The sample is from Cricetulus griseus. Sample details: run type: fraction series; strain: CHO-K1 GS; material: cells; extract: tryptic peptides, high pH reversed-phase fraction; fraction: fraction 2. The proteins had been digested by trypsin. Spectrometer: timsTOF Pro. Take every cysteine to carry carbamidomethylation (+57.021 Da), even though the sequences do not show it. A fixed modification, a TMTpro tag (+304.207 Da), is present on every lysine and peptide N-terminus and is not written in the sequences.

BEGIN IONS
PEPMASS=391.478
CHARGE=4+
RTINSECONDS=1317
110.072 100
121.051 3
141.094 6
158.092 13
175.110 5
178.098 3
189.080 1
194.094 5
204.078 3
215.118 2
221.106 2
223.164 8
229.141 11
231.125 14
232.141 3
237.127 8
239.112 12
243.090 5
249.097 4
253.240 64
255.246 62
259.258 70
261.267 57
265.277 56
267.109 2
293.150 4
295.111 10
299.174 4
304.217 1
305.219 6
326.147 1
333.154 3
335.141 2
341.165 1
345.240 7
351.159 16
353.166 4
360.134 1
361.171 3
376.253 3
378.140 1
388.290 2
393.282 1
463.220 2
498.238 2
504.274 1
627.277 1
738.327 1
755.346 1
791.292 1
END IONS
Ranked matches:
  AKQEHEGR (prob. 0.98)
PTMs: only the fixed ones; Share of listed intensity explained: 20%; Cleavages seen: 4 of 7; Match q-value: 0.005; Observed mass: 1561.883 Da; Order not fixed by the main ion series: Q3-E4, H5-E6, G7-R8
Fragment ions: immonium H = 110.07, y1-NH3 = 158.09, y2 = 232.14, b1 = 376.25, y4 = 498.24, y6 = 755.35